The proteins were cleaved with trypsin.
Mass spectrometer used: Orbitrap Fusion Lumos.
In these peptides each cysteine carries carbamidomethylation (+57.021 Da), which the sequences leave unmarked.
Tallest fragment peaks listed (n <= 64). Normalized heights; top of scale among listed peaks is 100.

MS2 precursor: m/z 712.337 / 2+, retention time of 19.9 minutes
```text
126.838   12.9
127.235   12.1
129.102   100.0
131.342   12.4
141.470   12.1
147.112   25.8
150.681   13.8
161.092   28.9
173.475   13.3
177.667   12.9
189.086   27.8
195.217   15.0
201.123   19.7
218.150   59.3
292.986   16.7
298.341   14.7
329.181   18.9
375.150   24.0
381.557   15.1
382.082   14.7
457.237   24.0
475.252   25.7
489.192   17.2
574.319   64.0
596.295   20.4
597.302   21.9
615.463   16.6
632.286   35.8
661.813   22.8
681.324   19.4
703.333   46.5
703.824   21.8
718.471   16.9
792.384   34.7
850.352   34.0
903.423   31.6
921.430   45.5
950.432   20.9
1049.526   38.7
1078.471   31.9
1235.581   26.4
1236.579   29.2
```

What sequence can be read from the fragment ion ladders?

The precursor ion at m/z 712.337 carries charge 2+, so its neutral mass is 1422.659 Da.

Here is the y series, read from the C-terminus and starting from water plus a proton (19.018):
y1 147.112: +128.094 = K
y2 218.150: +71.038 = A
y4 475.252: +257.102 = a gap consistent with A + W, or C(+57.02) + P, or E + Q
y5 574.319: +99.067 = V
y? 792.384: +218.065 = a gap consistent with A + M(+15.99), or M + S
y? 921.430: +129.046 = E
y? 1049.526: +128.096 = K
y? 1235.581: +186.055 = a gap consistent with A + D, or E + G
Final y -> MH+: 188.09 = a gap consistent with S + T

b series, N-terminal end first, starting from the mass of a proton (1.007):
b2 189.086: +188.079 = a gap consistent with G + M, or S + T
b? 375.150: +186.064 = a gap consistent with W, or A + D, or E + G
b? 632.286: +257.136 = a gap consistent with A + W, or E + K, or R + T
b? 850.352: +218.066 = a gap consistent with A + M(+15.99), or M + S
b? 1078.471: +228.119 = a gap consistent with D + L/I, or E + V
Step from the final b ion to the whole peptide (MH+ - H2O): 327.19 = an open gap

From b 1078.471, y 475.252 and the neutral mass: 129.05 = E
From b 1078.471, y 218.150 and the neutral mass: 128.05 = Q

Sequence with mass gaps: [188.079][186.064]KE[218.066]VEQAK.

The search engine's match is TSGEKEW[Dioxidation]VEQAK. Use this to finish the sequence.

The gap of 188.079 is TS, calculated 188.080.
The gap of 186.064 is GE, calculated 186.064.
The gap of 218.066 is W[Dioxidation], calculated 218.069.
The peptide's calculated mass is 1422.663 Da.

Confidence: 0.90
Fragment ions: 129.10 = y1-H2O | 147.11 = y1 | 161.09 = a2 | 189.09 = b2 | 201.12 = y2-NH3 | 218.15 = y2 | 329.18 = y3-NH3 | 375.15 = b4 | 457.24 = y4-H2O | 475.25 = y4 | 574.32 = y5 | 632.29 = b6 | 661.81 = y11^2 | 703.33 = parent-H2O^2 | 703.82 = parent-NH3^2 | 792.38 = y6 | 850.35 = b7 | 903.42 = y7-H2O | 921.43 = y7 | 1049.53 = y8 | 1078.47 = b9 | 1235.58 = y10 | 1236.58 = y10 M+1